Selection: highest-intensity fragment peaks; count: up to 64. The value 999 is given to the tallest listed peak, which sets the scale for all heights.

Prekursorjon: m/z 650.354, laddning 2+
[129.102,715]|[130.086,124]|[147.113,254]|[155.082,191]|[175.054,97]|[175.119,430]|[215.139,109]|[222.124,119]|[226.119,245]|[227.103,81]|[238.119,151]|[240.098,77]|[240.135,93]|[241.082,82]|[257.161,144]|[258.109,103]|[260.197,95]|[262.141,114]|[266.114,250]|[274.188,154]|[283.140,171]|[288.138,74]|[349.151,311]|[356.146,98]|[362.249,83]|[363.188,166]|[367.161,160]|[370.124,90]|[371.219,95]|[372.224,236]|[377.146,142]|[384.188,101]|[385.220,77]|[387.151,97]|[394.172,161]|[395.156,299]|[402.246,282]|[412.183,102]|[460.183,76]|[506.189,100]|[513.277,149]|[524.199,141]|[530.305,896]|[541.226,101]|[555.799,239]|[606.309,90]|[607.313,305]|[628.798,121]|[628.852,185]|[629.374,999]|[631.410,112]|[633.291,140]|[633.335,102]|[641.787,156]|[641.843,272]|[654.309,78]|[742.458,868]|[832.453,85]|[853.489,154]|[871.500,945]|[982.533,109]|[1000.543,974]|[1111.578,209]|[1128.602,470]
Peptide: (carb)-KQEELVQQVR (0.99)
Chemical formula: C54H94N18O19
Calculated monoisotopic mass: 1298.6943 Da
Intensity explained: 56%
Measured neutral mass: 1298.693 Da
Order not shown by the fragments: none
Annotation:
175.119	y1
274.188	y2
402.246	y3
530.305	y4
629.374	y5
742.458	y6
871.500	y7
1000.543	y8
1128.602	y9
257.161	y2-NH3
385.220	y3-NH3
513.277	y4-NH3
853.489	y7-H2O
982.533	y8-H2O
1111.578	y9-NH3
555.799	y9-H2O++
283.140	b2-NH3
412.183	b3-NH3
541.226	b4-NH3
654.309	b5-NH3
641.843	precursor-NH3++
240.098	int. QE-H2O
258.109	int. QE
387.151	int. QEE

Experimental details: The sample material stems from Homo sapiens. Experimental condition: clinical group: histologically normal; time: adult; material: CD4+ T cells; extract: basic reversed-phase peptide fractionation; method: basic reversed-phase fractionation, LTQ Orbitrap Elite; fraction: 12. The peptides come from proteins digested with trypsin. The peptide ions were fragmented by HCD.